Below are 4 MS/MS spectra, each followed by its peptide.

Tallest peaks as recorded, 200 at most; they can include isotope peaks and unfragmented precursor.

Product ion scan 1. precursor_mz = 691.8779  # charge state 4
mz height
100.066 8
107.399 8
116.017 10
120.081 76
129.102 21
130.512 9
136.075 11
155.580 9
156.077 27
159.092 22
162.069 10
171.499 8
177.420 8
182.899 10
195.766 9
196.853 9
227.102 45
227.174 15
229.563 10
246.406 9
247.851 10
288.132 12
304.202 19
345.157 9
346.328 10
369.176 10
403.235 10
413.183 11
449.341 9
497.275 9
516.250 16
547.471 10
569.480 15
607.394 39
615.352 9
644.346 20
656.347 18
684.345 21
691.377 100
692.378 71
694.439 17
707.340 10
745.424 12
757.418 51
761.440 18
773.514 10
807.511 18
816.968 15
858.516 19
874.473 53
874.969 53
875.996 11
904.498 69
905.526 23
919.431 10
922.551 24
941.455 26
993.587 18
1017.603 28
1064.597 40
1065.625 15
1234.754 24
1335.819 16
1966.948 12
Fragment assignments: 156.077 = y_1 +H; 607.394 = y_5; 304.202 = y_5 2+; 694.439 = y_6 +S; 807.511 = y_7 +L; 922.551 = y_8 +D; 993.587 = y_9 +A; 1064.597 = y_10 +A; 761.440 = y_14 2+; 874.473 = y_16 2+ +PE; 615.352 = b_5; 757.418 = b_7 +AA; 904.498 = b_8 +F; 905.526 = y_8-NH3; 227.102 = internal-PE; 227.174 = internal-LL; 288.132 = internal-WT; 345.157 = internal-WTG; 369.176 = internal-PEAA; 403.235 = internal-AAFL; 413.183 = internal-PEW; 516.250 = internal-PEAAF; 120.081 = Imm-F; 159.092 = Imm-W; 874.969 = y_16 2+ 13C
Top hit: IFKPEAAFLPEWTGIAADLSPLLKH [90%]
Taxon: Homo sapiens

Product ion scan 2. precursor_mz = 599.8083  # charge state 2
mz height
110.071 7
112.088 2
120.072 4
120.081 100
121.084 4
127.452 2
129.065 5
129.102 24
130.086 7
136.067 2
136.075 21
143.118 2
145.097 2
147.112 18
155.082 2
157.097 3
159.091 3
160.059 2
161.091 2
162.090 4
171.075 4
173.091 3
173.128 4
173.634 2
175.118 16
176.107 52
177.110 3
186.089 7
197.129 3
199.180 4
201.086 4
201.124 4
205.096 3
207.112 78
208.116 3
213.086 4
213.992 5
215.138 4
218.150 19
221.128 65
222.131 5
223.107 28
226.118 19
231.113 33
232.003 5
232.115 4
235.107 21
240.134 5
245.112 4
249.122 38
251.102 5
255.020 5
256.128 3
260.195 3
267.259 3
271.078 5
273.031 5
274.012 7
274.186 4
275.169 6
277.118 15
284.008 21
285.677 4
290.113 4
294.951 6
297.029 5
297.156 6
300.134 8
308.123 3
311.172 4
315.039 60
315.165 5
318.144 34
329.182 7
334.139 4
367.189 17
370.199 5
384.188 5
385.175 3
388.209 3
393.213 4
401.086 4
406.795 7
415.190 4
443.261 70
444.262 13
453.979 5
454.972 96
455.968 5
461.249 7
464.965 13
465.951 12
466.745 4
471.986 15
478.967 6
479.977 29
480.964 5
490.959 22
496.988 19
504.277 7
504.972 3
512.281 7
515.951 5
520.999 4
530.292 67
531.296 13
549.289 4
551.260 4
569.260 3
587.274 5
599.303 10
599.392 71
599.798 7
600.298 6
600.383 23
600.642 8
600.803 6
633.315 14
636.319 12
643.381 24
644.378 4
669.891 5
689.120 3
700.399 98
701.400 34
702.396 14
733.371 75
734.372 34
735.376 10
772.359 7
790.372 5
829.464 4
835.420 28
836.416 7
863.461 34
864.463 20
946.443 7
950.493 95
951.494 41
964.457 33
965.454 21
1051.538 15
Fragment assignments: 147.112 = y_1 +K; 218.150 = y_2 +A; 443.261 = y_4 +PQ; 530.292 = y_5 +S; 643.381 = y_6 +I; 700.399 = y_7 +G; 863.461 = y_8 +Y; 950.493 = y_9 +S; 1051.538 = y_10 +T; 249.122 = b_2 +FT; 129.102 = y_1-H2O; 130.086 = y_1-NH3; 201.124 = y_2-NH3; 329.182 = y_3-NH3; 512.281 = y_5-H2O; 466.745 = y_9-H2O 2+; 231.113 = b_2-H2O; 318.144 = b_3-H2O; 221.128 = a_2; 223.107 = internal-SY-CO; 226.118 = internal-PQ; 251.102 = internal-SY; 290.113 = internal-SYG-H2O; 297.156 = internal-PQA; 308.123 = internal-SYG; 384.188 = internal-SPQA; 120.081 = Imm-F; 136.075 = Imm-Y; 121.084 = Imm-F 13C; 222.131 = a_2 13C; 232.115 = b_2-H2O 13C; 444.262 = y_4 13C; 531.296 = y_5 13C; 644.378 = y_6 13C; 701.400 = y_7 13C; 864.463 = y_8 13C; 951.494 = y_9 13C
Top hit: FTSYGISPQAK [99%]
Taxon: Homo sapiens

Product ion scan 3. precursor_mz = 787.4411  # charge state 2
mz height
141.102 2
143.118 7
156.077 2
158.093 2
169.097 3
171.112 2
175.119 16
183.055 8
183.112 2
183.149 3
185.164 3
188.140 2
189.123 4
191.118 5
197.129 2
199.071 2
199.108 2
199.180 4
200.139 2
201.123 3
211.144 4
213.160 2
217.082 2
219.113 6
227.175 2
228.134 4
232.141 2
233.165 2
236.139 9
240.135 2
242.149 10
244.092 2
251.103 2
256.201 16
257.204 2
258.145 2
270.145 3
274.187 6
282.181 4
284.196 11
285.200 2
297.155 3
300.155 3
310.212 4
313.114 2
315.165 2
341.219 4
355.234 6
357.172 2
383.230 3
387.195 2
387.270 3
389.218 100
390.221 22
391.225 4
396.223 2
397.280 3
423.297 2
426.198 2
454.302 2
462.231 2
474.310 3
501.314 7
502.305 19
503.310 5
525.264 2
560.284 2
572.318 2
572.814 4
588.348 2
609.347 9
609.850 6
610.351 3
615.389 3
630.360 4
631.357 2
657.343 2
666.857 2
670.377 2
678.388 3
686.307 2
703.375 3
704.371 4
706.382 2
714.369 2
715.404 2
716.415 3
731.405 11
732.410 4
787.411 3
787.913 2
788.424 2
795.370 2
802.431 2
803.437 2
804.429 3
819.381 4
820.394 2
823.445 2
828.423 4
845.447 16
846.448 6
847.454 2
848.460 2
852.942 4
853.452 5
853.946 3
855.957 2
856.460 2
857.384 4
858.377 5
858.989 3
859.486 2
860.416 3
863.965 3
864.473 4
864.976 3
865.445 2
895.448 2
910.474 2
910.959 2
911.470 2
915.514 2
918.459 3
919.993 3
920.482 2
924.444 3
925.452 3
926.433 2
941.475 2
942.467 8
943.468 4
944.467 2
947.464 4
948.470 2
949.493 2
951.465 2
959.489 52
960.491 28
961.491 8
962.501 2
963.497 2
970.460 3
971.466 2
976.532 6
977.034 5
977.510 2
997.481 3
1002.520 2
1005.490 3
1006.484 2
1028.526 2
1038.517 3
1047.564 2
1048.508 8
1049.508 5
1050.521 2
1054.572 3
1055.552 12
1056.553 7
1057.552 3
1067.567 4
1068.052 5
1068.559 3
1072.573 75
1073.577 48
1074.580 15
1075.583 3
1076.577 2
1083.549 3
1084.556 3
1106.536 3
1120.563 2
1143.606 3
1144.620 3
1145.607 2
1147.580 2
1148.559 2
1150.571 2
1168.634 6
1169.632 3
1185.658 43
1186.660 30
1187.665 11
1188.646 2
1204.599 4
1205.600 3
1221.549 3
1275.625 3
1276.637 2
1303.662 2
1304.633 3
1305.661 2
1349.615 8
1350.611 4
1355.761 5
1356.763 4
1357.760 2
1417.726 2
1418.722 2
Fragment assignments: 175.119 = y_1 +R; 274.187 = y_2 +V; 387.270 = y_3 +L; 501.314 = y_4 +N; 630.360 = y_5 +E; 731.405 = y_6 +T; 845.447 = y_7 +N; 959.489 = y_8 +N; 1072.573 = y_9 +I; 1185.658 = y_10 +I; 1355.761 = y_11 +K(ac); 678.388 = y_11 2+; 219.113 = b_2 +FA; 389.218 = b_3 +K(ac); 502.305 = b_4 +I; 615.389 = b_5 +I; 158.093 = y_1-NH3; 828.423 = y_7-NH3; 941.475 = y_8-H2O; 942.467 = y_8-NH3; 1054.572 = y_9-H2O; 1168.634 = y_10-NH3; 1055.552 = b_9-H2O; 191.118 = a_2; 474.310 = a_4; 185.164 = internal-LV-CO; 199.180 = internal-II-CO; 200.139 = internal-IN-CO; 213.160 = internal-LV; 227.175 = internal-II; 228.134 = internal-IN; 242.149 = internal-AK(ac); 244.092 = internal-EN; 256.201 = internal-K(ac)I-CO; 284.196 = internal-K(ac)I; 341.219 = internal-IIN; 355.234 = internal-AK(ac)I; 397.280 = internal-K(ac)II; 143.118 = Imm-K(ac); 257.204 = internal-K(ac)I-CO 13C; 285.200 = internal-K(ac)I 13C; 390.221 = b_3 13C; 391.225 = b_3 13C2; 503.310 = b_4 13C; 732.410 = y_6 13C; 846.448 = y_7 13C; 847.454 = y_7 13C2; 848.460 = y_7 13C3; 943.468 = y_8-NH3 13C; 944.467 = y_8-NH3 13C2; 960.491 = y_8 13C; 961.491 = y_8 13C2; 962.501 = y_8 13C3; 1056.553 = b_9-H2O 13C; 1057.552 = b_9-H2O 13C2; 1073.577 = y_9 13C; 1074.580 = y_9 13C2; 1075.583 = y_9 13C3; 1169.632 = y_10-NH3 13C; 1186.660 = y_10 13C; 1187.665 = y_10 13C2; 1356.763 = y_11 13C; 1357.760 = y_11 13C2
Top hit: FAK(ac)IINNTENLVR [95%]
Taxon: Homo sapiens

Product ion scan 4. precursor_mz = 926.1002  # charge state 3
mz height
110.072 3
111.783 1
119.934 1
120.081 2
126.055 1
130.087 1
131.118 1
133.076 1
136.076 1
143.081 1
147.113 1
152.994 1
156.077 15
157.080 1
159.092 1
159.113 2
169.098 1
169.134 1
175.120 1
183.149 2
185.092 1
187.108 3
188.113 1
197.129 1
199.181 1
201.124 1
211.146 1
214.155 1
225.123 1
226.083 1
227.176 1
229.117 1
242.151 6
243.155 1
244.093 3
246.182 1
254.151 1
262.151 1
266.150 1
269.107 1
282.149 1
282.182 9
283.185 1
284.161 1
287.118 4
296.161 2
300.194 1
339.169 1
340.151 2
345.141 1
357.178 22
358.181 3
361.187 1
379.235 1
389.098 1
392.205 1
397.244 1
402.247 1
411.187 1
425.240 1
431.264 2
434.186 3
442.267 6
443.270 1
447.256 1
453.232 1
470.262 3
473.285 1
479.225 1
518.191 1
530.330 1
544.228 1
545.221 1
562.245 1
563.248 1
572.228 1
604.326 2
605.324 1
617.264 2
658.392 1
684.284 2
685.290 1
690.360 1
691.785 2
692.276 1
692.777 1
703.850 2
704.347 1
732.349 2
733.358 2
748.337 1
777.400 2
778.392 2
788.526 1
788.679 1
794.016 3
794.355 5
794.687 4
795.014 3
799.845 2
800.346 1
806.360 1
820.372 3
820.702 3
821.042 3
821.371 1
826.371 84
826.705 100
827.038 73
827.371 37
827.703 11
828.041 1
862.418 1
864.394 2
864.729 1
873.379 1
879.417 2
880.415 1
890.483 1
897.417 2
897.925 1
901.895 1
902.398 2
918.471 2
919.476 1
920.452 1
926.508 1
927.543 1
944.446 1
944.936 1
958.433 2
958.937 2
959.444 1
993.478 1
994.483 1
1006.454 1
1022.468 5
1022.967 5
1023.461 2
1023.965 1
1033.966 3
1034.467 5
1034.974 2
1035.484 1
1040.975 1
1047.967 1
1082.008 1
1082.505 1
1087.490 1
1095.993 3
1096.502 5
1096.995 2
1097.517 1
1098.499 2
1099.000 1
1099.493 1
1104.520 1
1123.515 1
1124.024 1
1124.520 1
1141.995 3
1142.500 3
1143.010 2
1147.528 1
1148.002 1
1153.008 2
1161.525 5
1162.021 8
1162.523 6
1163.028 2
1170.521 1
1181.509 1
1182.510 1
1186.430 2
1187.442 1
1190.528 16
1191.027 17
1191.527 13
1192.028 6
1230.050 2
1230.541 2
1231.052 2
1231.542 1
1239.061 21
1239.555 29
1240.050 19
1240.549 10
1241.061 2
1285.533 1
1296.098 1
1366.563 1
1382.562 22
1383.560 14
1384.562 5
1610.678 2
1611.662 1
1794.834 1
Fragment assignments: 156.077 = y_1 +H; 287.118 = y_2 +M; 434.186 = y_3 +F; 562.245 = y_4 +Q; 732.349 = y_6 +GL; 879.417 = y_7 +F; 703.850 = y_11 2+; 897.417 = y_14 2+ +EEE; 1033.966 = y_17 2+ +GTD; 1098.499 = y_18 2+ +E; 1141.995 = y_19 2+ +S; 1190.528 = y_20 2+ +P; 1239.061 = y_21 2+ +P; 826.371 = y_21 3+; 187.108 = b_2 +VS; 300.194 = b_3 +L; 397.244 = b_4 +P; 269.107 = y_2-H2O; 545.221 = y_4-NH3; 1104.520 = y_9-NH3; 1181.509 = y_20-H2O 2+; 1230.050 = y_21-H2O 2+; 169.098 = b_2-H2O; 282.182 = b_3-H2O; 379.235 = b_4-H2O; 159.113 = a_2; 411.187 = internal-PPSE; 431.264 = internal-LFGL; 110.072 = Imm-H; 120.081 = Imm-F; 157.080 = y_1 13C; 188.113 = b_2 13C; 283.185 = b_3-H2O 13C; 563.248 = y_4 13C; 704.347 = y_11 2+ 13C; 733.358 = y_6 13C; 826.705 = y_21 3+ 13C; 827.038 = y_21 3+ 13C2; 827.371 = y_21 3+ 13C3; 880.415 = y_7 13C; 897.925 = y_14 2+ 13C; 1034.467 = y_17 2+ 13C; 1034.974 = y_17 2+ 13C2; 1035.484 = y_17 2+ 13C3; 1099.000 = y_18 2+ 13C; 1099.493 = y_18 2+ 13C2; 1142.500 = y_19 2+ 13C; 1143.010 = y_19 2+ 13C2; 1191.027 = y_20 2+ 13C; 1191.527 = y_20 2+ 13C2; 1192.028 = y_20 2+ 13C3; 1230.541 = y_21-H2O 2+ 13C; 1231.052 = y_21-H2O 2+ 13C2; 1239.555 = y_21 2+ 13C; 1240.050 = y_21 2+ 13C2; 1240.549 = y_21 2+ 13C3
Top hit: VSLPPSEGTDEEEERELFGLQFMH [99%]
Taxon: Homo sapiens

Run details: Organism of origin: Homo sapiens. Fragmentation method: HCD.